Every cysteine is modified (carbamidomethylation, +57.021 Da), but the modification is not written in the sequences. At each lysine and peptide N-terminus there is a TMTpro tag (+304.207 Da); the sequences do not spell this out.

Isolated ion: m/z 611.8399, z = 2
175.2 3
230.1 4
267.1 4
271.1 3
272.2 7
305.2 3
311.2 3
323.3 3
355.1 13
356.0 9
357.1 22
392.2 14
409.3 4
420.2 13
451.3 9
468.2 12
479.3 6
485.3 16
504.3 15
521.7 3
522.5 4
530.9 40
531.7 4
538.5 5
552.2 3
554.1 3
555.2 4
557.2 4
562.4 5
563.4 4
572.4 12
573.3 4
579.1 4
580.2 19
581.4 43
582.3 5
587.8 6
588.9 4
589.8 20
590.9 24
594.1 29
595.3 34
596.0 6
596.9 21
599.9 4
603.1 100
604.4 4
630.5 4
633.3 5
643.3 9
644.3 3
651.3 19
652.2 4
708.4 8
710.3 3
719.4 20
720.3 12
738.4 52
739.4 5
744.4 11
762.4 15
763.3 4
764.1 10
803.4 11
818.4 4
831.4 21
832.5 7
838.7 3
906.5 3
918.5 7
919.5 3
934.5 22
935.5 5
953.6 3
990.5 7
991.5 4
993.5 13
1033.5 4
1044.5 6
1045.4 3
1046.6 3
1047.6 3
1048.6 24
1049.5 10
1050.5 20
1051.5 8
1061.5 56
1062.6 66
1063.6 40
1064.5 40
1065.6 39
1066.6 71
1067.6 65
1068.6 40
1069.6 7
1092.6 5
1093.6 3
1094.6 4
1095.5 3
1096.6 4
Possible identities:
- SSTASPVNR (high, 99%)
PTMs: only the fixed ones | Formula: C44[13C]7H88N14[15N]2O18 | Theoretical neutral mass: 1221.6638 Da | Intensity explained: 29% | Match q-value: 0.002 | Precursor neutral mass: 1221.665 Da | Termini: one end was not made by the enzyme
Annotation:
precursor-H2O 2+ 603.1
b5 738.4
b8 1048.6
b7 934.5
y8 831.4
b3 580.2
b4 651.3
y4 485.3
b1 392.2
y5 572.4
y4-NH3 468.2
y7 744.4
b8 iso1 1049.5
y6 643.3
a2 451.3
y8 iso1 832.5
y2-NH3 272.2
b2 479.3
b5 iso1 739.4
b7 iso1 935.5
b4-H2O 633.3
b4 iso1 652.2
y5 iso1 573.3
a7 906.5
y1 175.2
y6 iso1 644.3

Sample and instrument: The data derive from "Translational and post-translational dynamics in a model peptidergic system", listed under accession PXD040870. The sample derives from Rattus norvegicus. Sample conditions: strain: Sprague Dawley; material: supraoptic nucleus (neuronal cell bodies); group: treatments mixed within TMT plex: control and 48 h water deprivation; fraction: 12. Cleaved with trypsin. Acquired on Orbitrap Fusion Lumos with CID. Fragments were measured at unit resolution, so match them within 0.5 m/z.